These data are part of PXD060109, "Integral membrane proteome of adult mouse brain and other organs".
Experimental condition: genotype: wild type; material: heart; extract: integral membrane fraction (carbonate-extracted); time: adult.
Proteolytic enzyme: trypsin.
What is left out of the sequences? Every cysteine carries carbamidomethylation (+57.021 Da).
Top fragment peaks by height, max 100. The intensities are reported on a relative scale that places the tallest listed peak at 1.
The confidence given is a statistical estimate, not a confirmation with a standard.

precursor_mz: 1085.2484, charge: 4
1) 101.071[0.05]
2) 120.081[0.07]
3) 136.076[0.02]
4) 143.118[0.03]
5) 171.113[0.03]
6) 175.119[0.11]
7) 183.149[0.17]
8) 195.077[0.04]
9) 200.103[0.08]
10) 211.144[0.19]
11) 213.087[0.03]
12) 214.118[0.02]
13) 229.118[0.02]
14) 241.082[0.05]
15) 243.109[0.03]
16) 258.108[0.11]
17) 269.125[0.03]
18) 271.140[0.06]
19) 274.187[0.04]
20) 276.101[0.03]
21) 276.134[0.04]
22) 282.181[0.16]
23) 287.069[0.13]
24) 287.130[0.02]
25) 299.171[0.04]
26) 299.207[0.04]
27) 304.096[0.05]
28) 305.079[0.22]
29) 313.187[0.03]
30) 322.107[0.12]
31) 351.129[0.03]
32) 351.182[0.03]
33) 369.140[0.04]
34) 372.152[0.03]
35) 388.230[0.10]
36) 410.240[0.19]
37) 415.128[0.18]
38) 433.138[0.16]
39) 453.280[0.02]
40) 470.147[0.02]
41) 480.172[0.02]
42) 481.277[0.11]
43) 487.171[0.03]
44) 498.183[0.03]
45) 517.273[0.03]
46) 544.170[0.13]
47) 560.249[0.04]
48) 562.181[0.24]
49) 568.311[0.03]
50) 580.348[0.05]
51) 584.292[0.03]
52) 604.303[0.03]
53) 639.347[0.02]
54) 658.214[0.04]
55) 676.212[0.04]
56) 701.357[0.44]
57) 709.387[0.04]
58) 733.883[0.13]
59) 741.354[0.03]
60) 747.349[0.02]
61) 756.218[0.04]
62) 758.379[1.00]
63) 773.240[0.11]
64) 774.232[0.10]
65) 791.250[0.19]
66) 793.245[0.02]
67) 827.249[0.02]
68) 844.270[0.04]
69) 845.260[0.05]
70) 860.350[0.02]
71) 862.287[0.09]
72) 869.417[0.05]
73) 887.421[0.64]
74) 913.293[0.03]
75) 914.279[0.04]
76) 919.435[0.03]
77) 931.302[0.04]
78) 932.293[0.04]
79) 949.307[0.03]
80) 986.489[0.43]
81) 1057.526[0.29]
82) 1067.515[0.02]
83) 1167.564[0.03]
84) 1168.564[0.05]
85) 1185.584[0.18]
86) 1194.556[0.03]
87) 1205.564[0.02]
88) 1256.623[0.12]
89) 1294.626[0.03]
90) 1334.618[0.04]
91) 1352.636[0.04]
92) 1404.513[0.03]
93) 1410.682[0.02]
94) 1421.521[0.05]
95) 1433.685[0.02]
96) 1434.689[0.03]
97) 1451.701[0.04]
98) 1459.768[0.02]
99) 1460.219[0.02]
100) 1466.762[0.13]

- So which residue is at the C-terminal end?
  Arginine, R.

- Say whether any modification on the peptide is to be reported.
  Yes, it has formylation on the N-terminus and oxidation on M2.

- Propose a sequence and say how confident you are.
  (fo)-EM(ox)QENDASMQNVVFDYLHATAFQGTPLAQAVEGPSENVR
ID confidence: 85%
Competing matches: none of these, probability 15%

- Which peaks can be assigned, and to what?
  y1+ at 175.119, y2+ at 274.187, y3+ at 388.230, y4+ at 517.273, y5+ at 604.303, y6+ at 701.357, y6++ at 351.182, y7+ at 758.379, y8+ at 887.421, y9+ at 986.489, y10+ at 1057.526, y11+ at 1185.584, y12+ at 1256.623, y14+ at 1466.762, y14++ at 733.883, b2+ at 305.079, b3+ at 433.138, b4+ at 562.181, b6+ at 791.250, b7+ at 862.287, b12+ at 1421.521, y7-NH3+ at 741.354, y8-H2O+ at 869.417, y11-H2O+ at 1167.564, y11-NH3+ at 1168.564, y11-H2O++ at 584.292, b2-CH4SO+ at 241.082, b2-H2O+ at 287.069, b3-CH4SO+ at 369.140, b3-H2O+ at 415.128, b4-CH4SO+ at 498.183, b4-H2O+ at 544.170, b5-H2O+ at 658.214, b6-H2O+ at 773.240, b7-H2O+ at 844.270, b7-NH3+ at 845.260, b8-H2O+ at 931.302, b8-NH3+ at 932.293, b12-NH3+ at 1404.513, internal AV-CO at 143.118, internal AV at 171.113, internal PL-CO at 183.149, internal AQ at 200.103, internal PL at 211.144, internal NV at 214.118, internal VE at 229.118, internal QN at 243.109, internal QE at 258.108, internal AQA at 271.140, internal M(ox)Q at 276.101, internal FQ at 276.134, internal PLA at 282.181, internal QAV at 299.171, internal NVV at 313.187, internal QEN at 372.152, internal PLAQ at 410.240, internal PLAQA at 481.277, internal PLAQAV at 580.348, Imm-Q at 101.071, Imm-F at 120.081, Imm-Y at 136.076

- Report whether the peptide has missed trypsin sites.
  Zero.

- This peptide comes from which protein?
  Cytochrome b-c1 complex subunit 1, mitochondrial (Uqcrc1, Q9CZ13), residues 171 to 209.

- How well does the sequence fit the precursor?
  Referenced to the computed m/z of 1085.2483, the error is +0.1 ppm.

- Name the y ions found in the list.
  y1, y2, y3, y4, y5, y6, y7, y8, y9, y10, y11, y12 and y14.